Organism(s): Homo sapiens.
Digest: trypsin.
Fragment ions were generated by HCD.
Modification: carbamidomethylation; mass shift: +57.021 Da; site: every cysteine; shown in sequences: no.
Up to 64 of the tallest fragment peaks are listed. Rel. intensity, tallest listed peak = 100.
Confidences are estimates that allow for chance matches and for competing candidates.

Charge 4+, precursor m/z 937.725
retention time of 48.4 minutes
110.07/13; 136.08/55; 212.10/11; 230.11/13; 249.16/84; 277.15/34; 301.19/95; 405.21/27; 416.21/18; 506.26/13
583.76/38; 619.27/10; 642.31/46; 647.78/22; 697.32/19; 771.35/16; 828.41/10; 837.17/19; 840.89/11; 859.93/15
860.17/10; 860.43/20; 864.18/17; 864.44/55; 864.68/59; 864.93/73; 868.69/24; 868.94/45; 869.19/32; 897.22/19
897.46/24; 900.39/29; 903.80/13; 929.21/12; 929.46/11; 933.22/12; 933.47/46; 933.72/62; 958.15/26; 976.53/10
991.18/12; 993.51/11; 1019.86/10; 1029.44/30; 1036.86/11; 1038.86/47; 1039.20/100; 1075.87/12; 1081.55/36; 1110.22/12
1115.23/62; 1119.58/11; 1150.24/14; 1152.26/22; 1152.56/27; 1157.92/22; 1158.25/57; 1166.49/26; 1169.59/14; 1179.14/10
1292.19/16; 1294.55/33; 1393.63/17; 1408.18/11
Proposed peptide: YLQTQGSVYKVSRLETTISTVVGAHEEEPEDGPK, 0.90
PTMs: none; Monoisotopic mass: 3746.8639 Da; Matched intensity: 68%; Bonds covered: 16 of 33; From protein: Substance-P receptor (TACR1, P25103); Taxon: Homo sapiens; Measured neutral mass: 3746.871 Da; Residues the ladder does not order: Y1-L2, S7-I18, S19-V21, P29-E30, G32-K34
Annotation: 1039.20 (y29+++ 13C), 301.19 (y3), 249.16 (a2), 933.72 (precursor-NH3++++ 13C), 1115.23 (y31+++), 1158.25 (y32+++ 13C), 136.08 (immonium Y), 1038.86 (y29+++), 642.31 (y6), 933.47 (precursor-NH3++++), 868.94 (y32++++ 13C), 583.76 (y10++), 1081.55 (y30+++), 277.15 (b2), 1294.55 (y12), 869.19 (y32++++ 13C2), 1029.44 (y9), 900.39 (y8), 405.21 (b3), 1166.49 (y10), 868.69 (y32++++), 647.78 (y12++), 1157.92 (y32+++), 697.32 (y13++), 416.21 (y4), 1393.63 (y13), 771.35 (y7), 230.11 (int. QT), 110.07 (immonium H), 506.26 (b4), 933.22 (precursor-H2O++++), 840.89 (y16++), 212.10 (int. QT-H2O), 1019.86 (y28+++), 619.27 (y11++)